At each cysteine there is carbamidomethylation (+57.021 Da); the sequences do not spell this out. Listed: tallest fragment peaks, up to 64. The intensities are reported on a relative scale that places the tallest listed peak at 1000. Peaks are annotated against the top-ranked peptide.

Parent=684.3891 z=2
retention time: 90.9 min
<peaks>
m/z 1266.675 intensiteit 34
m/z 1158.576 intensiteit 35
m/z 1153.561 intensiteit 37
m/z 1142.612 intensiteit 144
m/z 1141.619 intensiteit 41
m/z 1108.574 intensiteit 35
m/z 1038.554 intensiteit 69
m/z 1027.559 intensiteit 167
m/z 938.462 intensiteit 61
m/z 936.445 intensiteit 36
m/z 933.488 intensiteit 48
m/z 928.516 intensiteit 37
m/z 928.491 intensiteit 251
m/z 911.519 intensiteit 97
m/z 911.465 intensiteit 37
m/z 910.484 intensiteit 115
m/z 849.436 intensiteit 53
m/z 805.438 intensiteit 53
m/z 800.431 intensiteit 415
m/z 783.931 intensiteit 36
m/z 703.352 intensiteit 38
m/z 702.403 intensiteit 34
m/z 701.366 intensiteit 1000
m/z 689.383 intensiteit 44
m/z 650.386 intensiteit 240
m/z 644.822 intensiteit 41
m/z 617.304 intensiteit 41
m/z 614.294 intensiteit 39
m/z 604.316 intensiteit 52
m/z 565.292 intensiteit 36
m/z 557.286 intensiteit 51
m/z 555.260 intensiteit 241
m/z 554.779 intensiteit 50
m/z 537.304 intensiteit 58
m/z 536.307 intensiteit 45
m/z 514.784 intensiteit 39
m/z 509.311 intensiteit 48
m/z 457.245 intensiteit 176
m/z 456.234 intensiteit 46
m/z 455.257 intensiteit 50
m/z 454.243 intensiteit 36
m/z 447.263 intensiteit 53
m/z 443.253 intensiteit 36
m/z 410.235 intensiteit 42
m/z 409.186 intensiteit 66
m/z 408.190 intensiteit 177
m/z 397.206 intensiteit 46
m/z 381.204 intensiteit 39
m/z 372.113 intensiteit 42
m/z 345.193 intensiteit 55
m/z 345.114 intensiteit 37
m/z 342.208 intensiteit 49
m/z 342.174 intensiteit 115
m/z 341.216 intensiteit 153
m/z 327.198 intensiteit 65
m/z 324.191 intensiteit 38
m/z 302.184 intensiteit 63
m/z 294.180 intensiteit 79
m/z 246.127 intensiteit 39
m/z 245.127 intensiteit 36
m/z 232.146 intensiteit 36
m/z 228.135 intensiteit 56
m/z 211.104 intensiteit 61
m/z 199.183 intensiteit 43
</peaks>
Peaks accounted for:
294.180  y2 +FK
457.245  y3 +Y
604.316  y4 +F
701.366  y5 +P
800.431  y6 +V
928.491  y7 +Q
1027.559  y8 +V
1141.619  y9 +N
341.216  b3 +ILN
911.519  b8
911.465  y7-NH3
456.234  y7-NH3^2
324.191  b3-NH3
650.386  b6-NH3
199.183  a2
228.135  internal LN
245.127  internal PF
342.174  internal NVQ
408.190  internal PFY
455.257  internal LNVQ
555.260  internal PFYF
Assignment: ILNVQVPFYFK - 99%
Mods: none; Matched intensity: 62%; Source protein: Iron-sulfur clusters transporter atm1, mitochondrial (atm1, O14286); Measured neutral mass: 1366.764 Da; Order not shown by the fragments: F10-K11

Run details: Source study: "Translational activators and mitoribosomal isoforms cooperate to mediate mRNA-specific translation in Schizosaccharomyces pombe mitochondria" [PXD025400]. The analysed material came from Schizosaccharomyces pombe 927. Peptides were produced with trypsin as the protease. MS used: timsTOF Pro.